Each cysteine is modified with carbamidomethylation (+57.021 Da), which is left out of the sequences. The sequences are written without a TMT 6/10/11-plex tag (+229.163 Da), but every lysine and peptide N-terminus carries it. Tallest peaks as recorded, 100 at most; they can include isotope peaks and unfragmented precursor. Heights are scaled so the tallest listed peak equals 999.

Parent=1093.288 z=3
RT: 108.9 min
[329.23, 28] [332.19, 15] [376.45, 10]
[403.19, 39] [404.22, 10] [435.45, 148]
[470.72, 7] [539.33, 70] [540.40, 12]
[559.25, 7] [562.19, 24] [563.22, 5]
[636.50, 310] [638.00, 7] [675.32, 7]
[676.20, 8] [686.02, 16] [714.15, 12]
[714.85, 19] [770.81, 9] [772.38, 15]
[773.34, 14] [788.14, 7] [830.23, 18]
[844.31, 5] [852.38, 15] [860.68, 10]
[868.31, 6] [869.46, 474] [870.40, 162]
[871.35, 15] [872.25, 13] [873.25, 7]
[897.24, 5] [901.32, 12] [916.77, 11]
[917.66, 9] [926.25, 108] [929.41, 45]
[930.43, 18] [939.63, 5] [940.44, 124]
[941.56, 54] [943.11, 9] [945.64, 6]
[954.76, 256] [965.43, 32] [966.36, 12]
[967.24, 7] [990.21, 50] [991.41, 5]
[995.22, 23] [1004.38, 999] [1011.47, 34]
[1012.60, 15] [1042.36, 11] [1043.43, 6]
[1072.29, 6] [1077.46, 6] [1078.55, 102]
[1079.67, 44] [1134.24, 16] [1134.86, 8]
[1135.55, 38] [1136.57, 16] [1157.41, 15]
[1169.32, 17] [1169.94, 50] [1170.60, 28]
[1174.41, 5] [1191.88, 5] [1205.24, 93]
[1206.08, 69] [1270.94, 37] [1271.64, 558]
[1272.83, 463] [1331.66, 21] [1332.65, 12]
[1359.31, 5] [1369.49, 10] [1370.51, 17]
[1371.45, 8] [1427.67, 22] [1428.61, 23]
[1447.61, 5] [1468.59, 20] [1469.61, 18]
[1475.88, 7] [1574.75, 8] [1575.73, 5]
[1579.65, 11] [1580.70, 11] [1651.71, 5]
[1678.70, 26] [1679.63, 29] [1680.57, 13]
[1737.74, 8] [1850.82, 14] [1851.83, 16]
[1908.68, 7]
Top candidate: VPLPSEILGPVDQYLGVPYAAPPIGEK
Certainty: very strong, 99%
Molecular formula: C149[13C]8H247N31[15N]2O42
Calculated mass: 3276.8415 Da
Share of listed intensity explained: 79%
Cleavages seen: 12 of 26
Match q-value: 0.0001
Observed mass: 3276.842 Da
Stretches of unproven order: P2-L3, P4-L8, P10-V11, D12-L15, P18-Y19, P22-I24, G25-K27
Assigned peaks: y3 = 562.19 | y6 = 869.46 | y6^2+ = 435.45 | y7 = 940.44 | y8 = 1011.47 | y10 = 1271.64 | y12 = 1427.67 | b1 = 329.23 | b3 = 539.33 | b8 = 1078.55 | b9 = 1135.55 | b11 = 1331.66 | b15^2+ = 926.25 | b16^2+ = 954.76 | b17^2+ = 1004.38 | b21^2+ = 1205.24 | y10^2+ or b4 = 636.50 | b3 isotope = 540.40 | y3 isotope = 563.22 | y6 isotope = 870.40 | y7 isotope = 941.56 | y8 isotope = 1012.60 | b8 isotope = 1079.67 | b9 isotope = 1136.57 | y10 isotope = 1272.83 | b11 isotope = 1332.65

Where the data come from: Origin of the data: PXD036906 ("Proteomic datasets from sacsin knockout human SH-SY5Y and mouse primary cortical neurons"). Organism(s): Mus musculus. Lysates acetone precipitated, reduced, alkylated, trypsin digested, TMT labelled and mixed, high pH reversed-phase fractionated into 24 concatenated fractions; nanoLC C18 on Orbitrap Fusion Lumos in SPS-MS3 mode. Proteolysis was carried out with trypsin. Acquired with CID fragmentation. MS2 resolution: low (0.5 m/z tolerance).